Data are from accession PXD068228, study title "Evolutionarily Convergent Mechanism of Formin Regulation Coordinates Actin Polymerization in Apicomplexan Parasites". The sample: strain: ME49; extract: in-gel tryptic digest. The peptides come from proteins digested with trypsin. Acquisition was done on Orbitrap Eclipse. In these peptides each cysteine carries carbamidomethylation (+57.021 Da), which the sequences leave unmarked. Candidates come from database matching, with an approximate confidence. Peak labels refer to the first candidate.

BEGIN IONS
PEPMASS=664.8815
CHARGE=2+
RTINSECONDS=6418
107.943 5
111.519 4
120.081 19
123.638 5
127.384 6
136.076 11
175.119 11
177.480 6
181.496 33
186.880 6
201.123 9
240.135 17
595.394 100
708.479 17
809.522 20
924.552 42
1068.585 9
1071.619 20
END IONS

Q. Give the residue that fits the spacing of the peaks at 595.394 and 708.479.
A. The gap equals 113.085 and corresponds to leucine or isoleucine (L/I), which has a residue mass of 113.084.

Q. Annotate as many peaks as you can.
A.
- 175.119: y(1)
- 595.394: y(5)
- 708.479: y(6)
- 809.522: y(7)
- 924.552: y(8)
- 1071.619: y(9)
- 240.135: b(3)-H2O
- 201.123: SL internal
- 120.081: immonium F

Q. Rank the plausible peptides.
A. GSLFDTLPPLLR [confident, 99%]

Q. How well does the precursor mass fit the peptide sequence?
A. The m/z calculates to 664.8823, so the error is -1.2 ppm.

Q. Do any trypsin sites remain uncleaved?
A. The peptide contains none.

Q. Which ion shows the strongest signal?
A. It is y(5) at m/z 595.394: the last 5 residues (PPLLR), charge 1+.

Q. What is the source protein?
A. Phosphatidate cytidylyltransferase, mitochondrial (TGME49_314690, A0A125YRF4), residues 391 to 402.